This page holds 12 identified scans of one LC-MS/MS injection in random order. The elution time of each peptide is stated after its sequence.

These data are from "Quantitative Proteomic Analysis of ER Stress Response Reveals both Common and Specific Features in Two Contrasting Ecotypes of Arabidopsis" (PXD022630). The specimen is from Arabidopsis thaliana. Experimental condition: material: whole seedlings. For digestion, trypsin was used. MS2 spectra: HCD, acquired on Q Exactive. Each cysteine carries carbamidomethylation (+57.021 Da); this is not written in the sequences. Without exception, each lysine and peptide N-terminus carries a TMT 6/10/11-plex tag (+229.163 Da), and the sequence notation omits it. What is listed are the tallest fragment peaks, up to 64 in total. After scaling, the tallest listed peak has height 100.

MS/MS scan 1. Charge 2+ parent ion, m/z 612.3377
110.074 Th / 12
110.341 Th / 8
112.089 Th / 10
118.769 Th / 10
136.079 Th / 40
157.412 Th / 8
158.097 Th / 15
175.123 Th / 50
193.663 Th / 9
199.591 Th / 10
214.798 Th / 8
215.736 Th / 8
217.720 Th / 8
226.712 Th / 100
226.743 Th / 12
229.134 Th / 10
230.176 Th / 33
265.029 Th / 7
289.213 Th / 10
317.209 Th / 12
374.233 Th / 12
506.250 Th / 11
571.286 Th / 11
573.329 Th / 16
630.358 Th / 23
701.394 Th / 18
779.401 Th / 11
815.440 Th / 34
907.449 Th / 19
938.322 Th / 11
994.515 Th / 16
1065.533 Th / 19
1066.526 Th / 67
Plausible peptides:
  SGAGAGANYAR (fairly high)
Explained peaks: immonium R-NH3 = 112.089, immonium Y = 136.079, y1-NH3 = 158.097, y1 = 175.123, y2-NH3 = 229.134, whole tag = 230.176, a1 = 289.213, b1 = 317.209, b2 = 374.233, y4-NH3 = 506.250, b5 = 573.329, b6 = 630.358, b7 = 701.394, y8 = 779.401, b8 = 815.440, y10 = 907.449
Retention time: 5.5 min

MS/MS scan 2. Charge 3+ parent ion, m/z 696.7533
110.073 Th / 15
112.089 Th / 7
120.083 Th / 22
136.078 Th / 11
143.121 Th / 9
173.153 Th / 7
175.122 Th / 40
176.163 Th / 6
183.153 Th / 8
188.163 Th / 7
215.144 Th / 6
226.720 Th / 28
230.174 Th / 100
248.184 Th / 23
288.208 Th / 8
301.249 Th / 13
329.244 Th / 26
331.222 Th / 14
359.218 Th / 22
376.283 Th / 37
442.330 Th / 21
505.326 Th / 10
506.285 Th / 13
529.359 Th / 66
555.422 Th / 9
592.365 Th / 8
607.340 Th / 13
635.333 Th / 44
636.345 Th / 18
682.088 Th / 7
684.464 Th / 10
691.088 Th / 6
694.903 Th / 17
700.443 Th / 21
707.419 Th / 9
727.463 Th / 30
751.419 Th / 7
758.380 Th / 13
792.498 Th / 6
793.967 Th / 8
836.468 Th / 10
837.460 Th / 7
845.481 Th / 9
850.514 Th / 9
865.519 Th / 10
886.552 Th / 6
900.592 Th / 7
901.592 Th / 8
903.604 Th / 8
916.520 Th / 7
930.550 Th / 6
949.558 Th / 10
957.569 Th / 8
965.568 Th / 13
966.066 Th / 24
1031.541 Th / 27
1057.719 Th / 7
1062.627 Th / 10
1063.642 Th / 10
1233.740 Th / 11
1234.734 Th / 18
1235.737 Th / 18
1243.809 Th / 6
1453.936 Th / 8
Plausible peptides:
  EFEPLADKPTLTLR (high)
Explained peaks: immonium R-NH3 = 112.089, immonium F = 120.083, y1 = 175.122, int(TL) = 215.144, whole tag = 230.174, y2 = 288.208, a1 = 331.222, b1 = 359.218, b2 = 506.285, y7²⁺ = 529.359, a3 = 607.340, b3 = 635.333, b3 13C = 636.345, precursor-NH3³⁺ = 691.088, b8²⁺ = 694.903, y6 = 700.443, y11²⁺ = 727.463, b10²⁺ = 793.967, b5 = 845.481, b11²⁺ = 850.514, y13²⁺ = 865.519, b6 = 916.520, b13²⁺ = 957.569, b7 = 1031.541, y7 = 1057.719, y11 = 1453.936
Likely also present: VLIEAMEK, 2+, precursor 695.93. Ions: y1 = 376.283, b2 = 442.330, y2 = 505.326, b3 = 555.422, b4 = 684.464, b6 = 886.552, y7 = 1062.627
Retention time: 32.7 min

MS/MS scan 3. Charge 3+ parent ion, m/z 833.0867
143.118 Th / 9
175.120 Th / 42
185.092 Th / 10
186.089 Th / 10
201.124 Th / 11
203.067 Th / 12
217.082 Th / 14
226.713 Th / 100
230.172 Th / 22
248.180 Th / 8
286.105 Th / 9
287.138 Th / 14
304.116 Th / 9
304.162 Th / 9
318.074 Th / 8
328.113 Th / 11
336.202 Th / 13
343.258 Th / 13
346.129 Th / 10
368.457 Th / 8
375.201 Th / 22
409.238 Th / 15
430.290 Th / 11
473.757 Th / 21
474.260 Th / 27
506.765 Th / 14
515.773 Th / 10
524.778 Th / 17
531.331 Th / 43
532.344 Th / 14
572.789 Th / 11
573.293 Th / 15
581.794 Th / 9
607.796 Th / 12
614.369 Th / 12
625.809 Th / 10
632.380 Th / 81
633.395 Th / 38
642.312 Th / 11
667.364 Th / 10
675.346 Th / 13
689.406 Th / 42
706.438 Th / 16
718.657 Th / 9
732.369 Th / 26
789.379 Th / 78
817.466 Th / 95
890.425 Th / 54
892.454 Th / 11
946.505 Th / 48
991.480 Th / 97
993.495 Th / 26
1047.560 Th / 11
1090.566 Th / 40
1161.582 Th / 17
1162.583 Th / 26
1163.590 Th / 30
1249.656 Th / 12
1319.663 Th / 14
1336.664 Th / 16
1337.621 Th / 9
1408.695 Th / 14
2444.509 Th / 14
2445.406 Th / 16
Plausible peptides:
  ISTTGQETDSSAVTTGGSNVAER (high)
Explained peaks: y1 = 175.120, int(GQ) = 186.089, int(VT) = 201.124, int(DS) = 203.067, int(TD) = 217.082, whole tag = 230.172, int(TDS-H2O) = 286.105, y2-NH3 = 287.138, int(TDS) = 304.116, y2 = 304.162, int(ETD-H2O) = 328.113, b1 = 343.258, int(ETD) = 346.129, y3 = 375.201, b2 = 430.290, y4 = 474.260, b3 = 531.331, y12-NH3²⁺ = 572.789, y12-NH3²⁺ 13C = 573.293, b4-H2O = 614.369, b4 = 632.380, y6 = 675.346, b5 = 689.406, y7 = 732.369, y8 = 789.379, b6 = 817.466, y9 = 890.425, b7 = 946.505, y10 = 991.480, b8 = 1047.560, y11 = 1090.566, y12 = 1161.582, b9 = 1162.583, b9 13C = 1163.590, b11 = 1336.664
Retention time: 11.8 min

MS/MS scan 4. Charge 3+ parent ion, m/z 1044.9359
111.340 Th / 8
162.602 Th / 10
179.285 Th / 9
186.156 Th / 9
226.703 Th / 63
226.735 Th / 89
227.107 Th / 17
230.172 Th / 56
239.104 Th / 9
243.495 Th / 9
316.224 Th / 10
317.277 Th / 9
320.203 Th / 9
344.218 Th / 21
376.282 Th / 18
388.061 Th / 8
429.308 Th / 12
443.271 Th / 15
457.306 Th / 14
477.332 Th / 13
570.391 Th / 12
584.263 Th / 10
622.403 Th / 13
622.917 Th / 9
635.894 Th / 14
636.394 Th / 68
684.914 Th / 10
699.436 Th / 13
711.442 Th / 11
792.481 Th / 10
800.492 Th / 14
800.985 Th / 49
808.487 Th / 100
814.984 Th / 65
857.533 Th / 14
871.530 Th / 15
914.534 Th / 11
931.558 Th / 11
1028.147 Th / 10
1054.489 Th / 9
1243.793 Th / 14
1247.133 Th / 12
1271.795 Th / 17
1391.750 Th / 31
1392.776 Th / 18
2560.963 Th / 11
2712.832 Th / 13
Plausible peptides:
  NIIETNKPPYIPELEDPSFTK (high)
Explained peaks: int(PE) = 227.107, whole tag = 230.172, a1 = 316.224, b1 = 344.218, y1 = 376.282, a2 = 429.308, b2 = 457.306, y2 = 477.332, b3 = 570.391, int(PELED) = 584.263, b7²⁺ = 636.394, b4 = 699.436, y4 = 711.442, b5 = 800.492, y5 = 808.487, b10²⁺ = 814.984, b11²⁺ = 871.530, b6 = 914.534, a7 = 1243.793, b7 = 1271.795, y10 = 1391.750, y10 13C = 1392.776
Retention time: 39.3 min

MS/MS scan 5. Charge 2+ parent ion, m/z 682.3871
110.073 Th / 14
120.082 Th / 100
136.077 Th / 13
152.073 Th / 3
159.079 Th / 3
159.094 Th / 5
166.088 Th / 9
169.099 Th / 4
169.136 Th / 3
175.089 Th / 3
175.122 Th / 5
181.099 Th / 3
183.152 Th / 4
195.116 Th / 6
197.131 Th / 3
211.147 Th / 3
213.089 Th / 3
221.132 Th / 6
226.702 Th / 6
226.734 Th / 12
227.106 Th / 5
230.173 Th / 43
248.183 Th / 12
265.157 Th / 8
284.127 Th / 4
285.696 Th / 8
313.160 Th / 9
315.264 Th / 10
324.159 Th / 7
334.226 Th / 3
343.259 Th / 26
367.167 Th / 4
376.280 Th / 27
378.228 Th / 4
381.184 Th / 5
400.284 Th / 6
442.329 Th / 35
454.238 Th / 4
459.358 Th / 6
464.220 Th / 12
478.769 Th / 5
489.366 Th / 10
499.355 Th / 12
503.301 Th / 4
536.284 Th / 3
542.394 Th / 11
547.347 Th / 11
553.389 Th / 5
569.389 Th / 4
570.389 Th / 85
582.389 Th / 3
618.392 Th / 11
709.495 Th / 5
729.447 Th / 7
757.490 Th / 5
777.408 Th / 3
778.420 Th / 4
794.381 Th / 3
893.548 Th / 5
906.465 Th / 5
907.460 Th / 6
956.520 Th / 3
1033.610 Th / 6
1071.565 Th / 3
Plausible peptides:
  LVQPPEGTFF (high)
Explained peaks: immonium F = 120.082, int(GT) = 159.079, y1 = 166.088, int(PP) = 195.116, int(PE) = 227.106, whole tag = 230.173, int(PEG) = 284.127, y2 = 313.160, a1 = 315.264, int(PPE) = 324.159, b1 = 343.259, int(PPEG) = 381.184, b2 = 442.329, a3 = 542.394, b3 = 570.389, y7 = 794.381, b6 = 893.548, b8-H2O = 1033.610
Retention time: 44.7 min

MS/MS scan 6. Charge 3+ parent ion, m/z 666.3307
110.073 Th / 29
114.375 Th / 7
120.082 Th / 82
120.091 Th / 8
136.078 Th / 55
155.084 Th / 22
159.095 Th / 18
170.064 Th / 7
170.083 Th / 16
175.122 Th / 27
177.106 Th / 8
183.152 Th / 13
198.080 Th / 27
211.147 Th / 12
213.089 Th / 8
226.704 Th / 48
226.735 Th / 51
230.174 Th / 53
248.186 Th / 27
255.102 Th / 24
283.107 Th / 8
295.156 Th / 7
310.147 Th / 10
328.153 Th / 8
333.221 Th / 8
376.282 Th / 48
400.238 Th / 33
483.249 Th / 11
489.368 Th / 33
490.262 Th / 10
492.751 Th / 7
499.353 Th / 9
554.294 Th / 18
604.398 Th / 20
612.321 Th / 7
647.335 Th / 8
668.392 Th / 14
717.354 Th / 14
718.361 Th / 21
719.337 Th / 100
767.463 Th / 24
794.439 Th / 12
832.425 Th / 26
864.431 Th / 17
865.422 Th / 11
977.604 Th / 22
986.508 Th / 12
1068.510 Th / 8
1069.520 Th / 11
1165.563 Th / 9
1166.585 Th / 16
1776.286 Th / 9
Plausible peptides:
  MENDLPGFFYAGNHR (high)
Explained peaks: immonium H = 110.073, immonium F = 120.082, immonium Y = 136.078, y1 = 175.122, whole tag = 230.174, y2-NH3 = 295.156, a1 = 333.221, y4 = 483.249, b2 = 490.262, y5 = 554.294, y6 = 717.354, b4 = 719.337, b5 = 832.425, y7 = 864.431, y7 13C = 865.422, b7 = 986.508, y9 = 1068.510, y10 = 1165.563
Retention time: 31.3 min

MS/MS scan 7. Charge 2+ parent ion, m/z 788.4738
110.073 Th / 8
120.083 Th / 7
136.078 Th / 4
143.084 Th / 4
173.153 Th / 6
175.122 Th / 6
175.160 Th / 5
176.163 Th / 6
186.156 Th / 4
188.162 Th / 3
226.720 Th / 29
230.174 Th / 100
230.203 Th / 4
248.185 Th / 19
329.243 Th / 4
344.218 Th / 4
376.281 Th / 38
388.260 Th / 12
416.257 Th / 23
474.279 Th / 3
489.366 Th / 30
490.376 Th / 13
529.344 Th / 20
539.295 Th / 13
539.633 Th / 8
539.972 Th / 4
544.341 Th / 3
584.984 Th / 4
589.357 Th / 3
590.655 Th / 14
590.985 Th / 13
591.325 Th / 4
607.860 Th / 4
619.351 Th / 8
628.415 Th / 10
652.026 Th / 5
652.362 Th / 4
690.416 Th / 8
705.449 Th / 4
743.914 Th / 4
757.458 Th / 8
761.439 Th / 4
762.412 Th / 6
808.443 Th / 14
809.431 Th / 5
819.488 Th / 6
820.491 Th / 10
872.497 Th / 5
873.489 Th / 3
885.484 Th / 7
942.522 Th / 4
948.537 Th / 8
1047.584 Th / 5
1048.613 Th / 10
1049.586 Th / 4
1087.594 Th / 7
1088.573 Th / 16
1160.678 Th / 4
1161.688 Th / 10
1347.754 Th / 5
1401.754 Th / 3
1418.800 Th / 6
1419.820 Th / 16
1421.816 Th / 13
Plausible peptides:
  WLVENTDIK (high)
Explained peaks: whole tag = 230.174, y4-H2O²⁺ = 344.218, y1 = 376.281, a1 = 388.260, b1 = 416.257, y2 = 489.366, y2 13C = 490.376, b2 = 529.344, b3 = 628.415, y4 = 705.449, b4 = 757.458, y5 = 819.488, y6 = 948.537, y7 = 1047.584, b7 = 1087.594, y8 = 1160.678
Retention time: 32.1 min

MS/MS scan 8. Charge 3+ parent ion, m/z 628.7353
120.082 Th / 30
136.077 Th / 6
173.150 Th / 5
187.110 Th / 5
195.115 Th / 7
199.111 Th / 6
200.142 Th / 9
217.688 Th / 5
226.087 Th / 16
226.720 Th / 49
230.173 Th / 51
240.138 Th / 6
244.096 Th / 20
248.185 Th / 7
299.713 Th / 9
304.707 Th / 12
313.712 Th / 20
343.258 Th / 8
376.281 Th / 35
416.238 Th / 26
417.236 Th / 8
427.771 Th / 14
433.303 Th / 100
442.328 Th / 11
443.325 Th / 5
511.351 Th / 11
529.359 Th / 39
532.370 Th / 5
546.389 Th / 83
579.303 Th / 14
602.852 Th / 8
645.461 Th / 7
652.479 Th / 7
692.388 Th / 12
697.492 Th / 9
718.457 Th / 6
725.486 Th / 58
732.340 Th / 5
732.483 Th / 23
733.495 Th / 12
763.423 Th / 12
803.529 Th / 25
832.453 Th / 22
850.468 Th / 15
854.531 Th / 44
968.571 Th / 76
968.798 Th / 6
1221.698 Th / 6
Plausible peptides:
  LVSPVENIASVIGK (high)
Explained peaks: int(VS) = 187.110, int(EN-H2O) = 226.087, whole tag = 230.173, int(EN) = 244.096, b1 = 343.258, y1 = 376.281, y2 = 433.303, b2 = 442.328, b2 13C = 443.325, b3-H2O = 511.351, b3 = 529.359, y3 = 546.389, y4 = 645.461, a5 = 697.492, b5 = 725.486, y6 = 803.529, b6 = 854.531, b7 = 968.571
Retention time: 46.6 min

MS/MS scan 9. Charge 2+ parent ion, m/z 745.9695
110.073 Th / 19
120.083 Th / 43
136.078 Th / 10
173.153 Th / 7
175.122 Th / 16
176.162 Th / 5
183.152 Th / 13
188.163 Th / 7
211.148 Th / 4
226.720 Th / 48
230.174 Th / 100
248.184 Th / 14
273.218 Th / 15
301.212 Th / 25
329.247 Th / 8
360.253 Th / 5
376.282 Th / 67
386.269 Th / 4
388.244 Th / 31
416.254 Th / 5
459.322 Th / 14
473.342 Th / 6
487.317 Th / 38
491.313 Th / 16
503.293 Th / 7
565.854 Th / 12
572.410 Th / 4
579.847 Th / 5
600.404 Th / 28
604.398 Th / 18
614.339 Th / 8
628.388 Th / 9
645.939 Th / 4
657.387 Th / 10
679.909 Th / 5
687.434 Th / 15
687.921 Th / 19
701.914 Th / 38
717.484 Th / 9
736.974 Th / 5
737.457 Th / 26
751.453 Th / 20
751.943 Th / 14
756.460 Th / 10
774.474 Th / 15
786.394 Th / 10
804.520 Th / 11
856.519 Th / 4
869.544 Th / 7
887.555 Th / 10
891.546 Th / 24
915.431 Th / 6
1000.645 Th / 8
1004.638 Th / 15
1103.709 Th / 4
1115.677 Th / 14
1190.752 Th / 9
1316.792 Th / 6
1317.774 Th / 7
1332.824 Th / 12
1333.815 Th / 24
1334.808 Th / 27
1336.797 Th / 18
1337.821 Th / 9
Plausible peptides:
  ASVISSLLDK (high)
Explained peaks: whole tag = 230.174, a1 = 273.218, b1 = 301.212, a2 = 360.253, y1 = 376.282, b2 = 388.244, a3 = 459.322, b3 = 487.317, y2 = 491.313, a4 = 572.410, b4 = 600.404, y3 = 604.398, b5 = 687.434, y4 = 717.484, precursor-H2O²⁺ = 736.974, precursor-NH3²⁺ = 737.457, b6-H2O = 756.460, b6 = 774.474, y5 = 804.520, b7-H2O = 869.544, b7 = 887.555, y6 = 891.546, b8 = 1000.645, y7 = 1004.638, y8 = 1103.709, b9 = 1115.677, y9 = 1190.752
Retention time: 39.6 min

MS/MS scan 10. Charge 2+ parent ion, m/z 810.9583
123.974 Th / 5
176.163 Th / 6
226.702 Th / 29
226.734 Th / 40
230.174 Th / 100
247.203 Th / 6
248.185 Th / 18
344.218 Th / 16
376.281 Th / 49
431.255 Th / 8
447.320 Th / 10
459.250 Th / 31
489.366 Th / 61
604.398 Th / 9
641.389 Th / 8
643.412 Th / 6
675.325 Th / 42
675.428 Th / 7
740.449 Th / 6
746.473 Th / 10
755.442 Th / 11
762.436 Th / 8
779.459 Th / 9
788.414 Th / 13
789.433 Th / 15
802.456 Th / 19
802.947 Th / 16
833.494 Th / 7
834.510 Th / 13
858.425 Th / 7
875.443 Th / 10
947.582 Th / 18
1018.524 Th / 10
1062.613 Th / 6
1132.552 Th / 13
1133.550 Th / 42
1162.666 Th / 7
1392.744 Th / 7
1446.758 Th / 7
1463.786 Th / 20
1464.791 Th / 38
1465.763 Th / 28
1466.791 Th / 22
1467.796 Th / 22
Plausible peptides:
  NDTDLSAADLK (high)
Explained peaks: whole tag = 230.174, b1 = 344.218, y1 = 376.281, a2 = 431.255, b2 = 459.250, y2 = 489.366, y3 = 604.398, b4 = 675.325, y4 = 675.428, y5 = 746.473, b5 = 788.414, precursor-NH3²⁺ = 802.456, precursor-NH3²⁺ 13C = 802.947, y6 = 833.494, b6-NH3 = 858.425, b6 = 875.443, b9 = 1132.552, y9 = 1162.666
Retention time: 20.4 min

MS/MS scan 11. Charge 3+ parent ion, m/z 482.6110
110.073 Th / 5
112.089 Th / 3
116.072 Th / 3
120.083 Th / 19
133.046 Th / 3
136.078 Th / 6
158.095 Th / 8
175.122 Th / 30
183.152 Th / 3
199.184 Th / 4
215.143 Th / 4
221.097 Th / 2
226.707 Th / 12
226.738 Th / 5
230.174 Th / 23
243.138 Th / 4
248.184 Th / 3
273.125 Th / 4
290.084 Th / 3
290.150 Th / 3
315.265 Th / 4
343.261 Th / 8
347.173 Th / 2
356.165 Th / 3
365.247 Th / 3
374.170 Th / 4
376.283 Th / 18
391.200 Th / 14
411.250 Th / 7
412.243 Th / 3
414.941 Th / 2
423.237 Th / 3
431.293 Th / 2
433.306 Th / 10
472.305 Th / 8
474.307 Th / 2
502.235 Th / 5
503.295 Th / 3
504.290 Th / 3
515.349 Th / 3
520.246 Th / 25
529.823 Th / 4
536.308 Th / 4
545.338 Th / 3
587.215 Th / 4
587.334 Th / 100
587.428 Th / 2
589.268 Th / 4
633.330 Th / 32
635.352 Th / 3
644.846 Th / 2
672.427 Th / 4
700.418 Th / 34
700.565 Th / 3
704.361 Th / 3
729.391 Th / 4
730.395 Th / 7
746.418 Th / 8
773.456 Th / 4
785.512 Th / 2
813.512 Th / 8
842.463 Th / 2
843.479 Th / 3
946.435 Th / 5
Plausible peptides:
  LEDILLETDR (high)
Explained peaks: immonium R-NH3 = 112.089, y1-NH3 = 158.095, y1 = 175.122, int(LE-CO) = 215.143, whole tag = 230.174, int(LE) = 243.138, y2-NH3 = 273.125, y2 = 290.150, a1 = 315.265, b1 = 343.261, y3-NH3 = 374.170, y3 = 391.200, b2 = 472.305, y4-H2O = 502.235, y4 = 520.246, b3 = 587.334, y5 = 633.330, a4 = 672.427, b4 = 700.418, y6-NH3 = 729.391, y6 = 746.418, a5 = 785.512, b5 = 813.512
Retention time: 36.7 min

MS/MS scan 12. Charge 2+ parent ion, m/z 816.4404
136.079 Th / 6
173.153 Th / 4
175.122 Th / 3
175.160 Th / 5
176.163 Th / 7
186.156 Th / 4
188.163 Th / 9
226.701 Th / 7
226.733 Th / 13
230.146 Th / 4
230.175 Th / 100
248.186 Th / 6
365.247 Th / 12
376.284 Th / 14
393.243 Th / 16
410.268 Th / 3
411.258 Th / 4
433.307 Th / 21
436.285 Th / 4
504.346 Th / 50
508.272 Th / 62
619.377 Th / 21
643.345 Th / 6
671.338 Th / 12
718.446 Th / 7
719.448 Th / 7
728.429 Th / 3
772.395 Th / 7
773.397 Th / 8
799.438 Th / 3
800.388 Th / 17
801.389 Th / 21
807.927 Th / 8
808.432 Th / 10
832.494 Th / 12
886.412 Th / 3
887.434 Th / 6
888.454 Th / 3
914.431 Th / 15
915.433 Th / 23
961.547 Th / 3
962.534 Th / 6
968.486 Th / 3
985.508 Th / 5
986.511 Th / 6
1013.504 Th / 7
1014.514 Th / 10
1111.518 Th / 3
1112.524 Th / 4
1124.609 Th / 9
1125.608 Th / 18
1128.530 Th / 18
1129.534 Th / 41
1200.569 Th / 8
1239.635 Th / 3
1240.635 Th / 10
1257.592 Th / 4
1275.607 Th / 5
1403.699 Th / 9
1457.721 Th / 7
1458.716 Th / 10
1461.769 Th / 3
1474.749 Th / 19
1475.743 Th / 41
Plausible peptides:
  YDYENVDAGK (high)
Explained peaks: immonium Y = 136.079, whole tag = 230.175, a1 = 365.247, y1 = 376.284, b1 = 393.243, y2 = 433.307, y3 = 504.346, b2 = 508.272, y4 = 619.377, a3 = 643.345, b3 = 671.338, y5 = 718.446, a4 = 772.395, b4 = 800.388, precursor-NH3²⁺ = 807.927, precursor-NH3²⁺ 13C = 808.432, y6 = 832.494, b5 = 914.431, y7 = 961.547, a6 = 985.508, b6 = 1013.504, y8 = 1124.609, b7 = 1128.530, y9 = 1239.635
Retention time: 15.2 min